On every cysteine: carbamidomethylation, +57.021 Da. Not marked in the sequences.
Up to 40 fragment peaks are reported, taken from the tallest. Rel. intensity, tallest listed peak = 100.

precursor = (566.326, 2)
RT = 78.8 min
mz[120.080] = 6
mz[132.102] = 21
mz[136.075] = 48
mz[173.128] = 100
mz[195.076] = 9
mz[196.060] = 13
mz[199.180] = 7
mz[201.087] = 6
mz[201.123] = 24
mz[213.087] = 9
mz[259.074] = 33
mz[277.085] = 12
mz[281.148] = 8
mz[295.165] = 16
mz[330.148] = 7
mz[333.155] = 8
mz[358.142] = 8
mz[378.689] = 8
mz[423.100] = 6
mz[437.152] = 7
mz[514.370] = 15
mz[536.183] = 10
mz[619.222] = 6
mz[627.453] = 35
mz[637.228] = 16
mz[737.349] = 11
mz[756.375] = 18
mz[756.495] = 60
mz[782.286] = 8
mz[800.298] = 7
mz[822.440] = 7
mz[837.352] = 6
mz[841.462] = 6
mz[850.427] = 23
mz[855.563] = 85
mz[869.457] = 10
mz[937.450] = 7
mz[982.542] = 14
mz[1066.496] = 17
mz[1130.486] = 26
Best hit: EM[+15.9949]VELRILL (confidence 99%)
PTMs: oxidation on M2 | Theoretical neutral mass: 1130.6369 Da | Share of listed intensity explained: 44% | Protein: Heterogeneous nuclear ribonucleoprotein K (HNRNPK, P61978) | Residues: 41-49 | Measured neutral mass: 1130.637 Da | Order not shown by the fragments: E1-M2, R6-L8
Marked peaks:
  855.563 y7
  756.495 y6
  627.453 y5
  259.074 b2-H2O
  132.102 y1
  756.375 b6-H2O
  514.370 y4
  982.542 b8-H2O
  277.085 b2
  869.457 b7-H2O
  213.087 b2-CH4SO
  358.142 b3-H2O
  378.689 b6-H2O^2

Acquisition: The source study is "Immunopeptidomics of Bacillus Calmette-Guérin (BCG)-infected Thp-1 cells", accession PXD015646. A protease was not used on the sample before the peptides were measured. Instrument for these spectra: Orbitrap Fusion Lumos.